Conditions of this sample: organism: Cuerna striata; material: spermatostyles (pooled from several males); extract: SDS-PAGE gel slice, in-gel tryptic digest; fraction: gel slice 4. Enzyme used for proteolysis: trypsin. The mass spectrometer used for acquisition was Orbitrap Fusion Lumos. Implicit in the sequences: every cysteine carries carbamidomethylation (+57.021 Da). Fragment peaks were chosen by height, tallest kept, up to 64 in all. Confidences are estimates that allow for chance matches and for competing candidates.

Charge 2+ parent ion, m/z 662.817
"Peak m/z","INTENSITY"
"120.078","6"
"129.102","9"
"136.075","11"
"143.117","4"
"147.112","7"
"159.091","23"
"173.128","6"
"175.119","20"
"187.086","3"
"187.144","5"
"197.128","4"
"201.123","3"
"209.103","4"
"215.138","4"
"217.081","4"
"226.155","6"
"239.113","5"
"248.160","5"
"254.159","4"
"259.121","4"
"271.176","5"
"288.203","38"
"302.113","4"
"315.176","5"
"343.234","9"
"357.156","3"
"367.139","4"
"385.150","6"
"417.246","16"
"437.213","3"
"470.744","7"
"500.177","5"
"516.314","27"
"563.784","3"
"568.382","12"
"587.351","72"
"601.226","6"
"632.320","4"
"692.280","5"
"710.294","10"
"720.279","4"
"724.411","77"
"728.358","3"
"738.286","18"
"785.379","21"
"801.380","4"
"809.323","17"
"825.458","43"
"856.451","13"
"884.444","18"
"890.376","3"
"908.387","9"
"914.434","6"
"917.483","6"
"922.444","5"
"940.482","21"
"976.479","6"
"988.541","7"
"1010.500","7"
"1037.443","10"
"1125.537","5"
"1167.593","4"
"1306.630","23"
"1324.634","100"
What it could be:
1) [Gln->pyro-Glu]-QSWDTHAVELR (confidence 99%)
Chemical formula: C58H85N17O19
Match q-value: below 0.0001
Protein match: Phosphatidylcholine transfer protein (g.27049, A0A1B6F373)
Residues: 255-265
Fragment ions: 1324.634 p+ | 724.411 y6+ | 587.351 y5+ | 825.458 y7+ | 288.203 y2+ | 516.314 y4+ | 159.091 W immonium | 940.482 y8+ | 175.119 y1+ | 738.286 b6+ | 809.323 b7+ | 417.246 y3+ | 710.294 a6+ | 908.387 b8+ | 470.744 y8++ | 385.150 b3+ | 601.226 b5+ | 239.113 int. TH | 500.177 b4+ | 271.176 y2-NH3+ | 720.279 b6-H2O+ | 367.139 b3-H2O+ | 209.103 int. HA | 217.081 int. DT | 302.113 int. WD | 437.213 int. HAVE | 890.376 b8-H2O+ | 357.156 a3+ | 563.784 y9++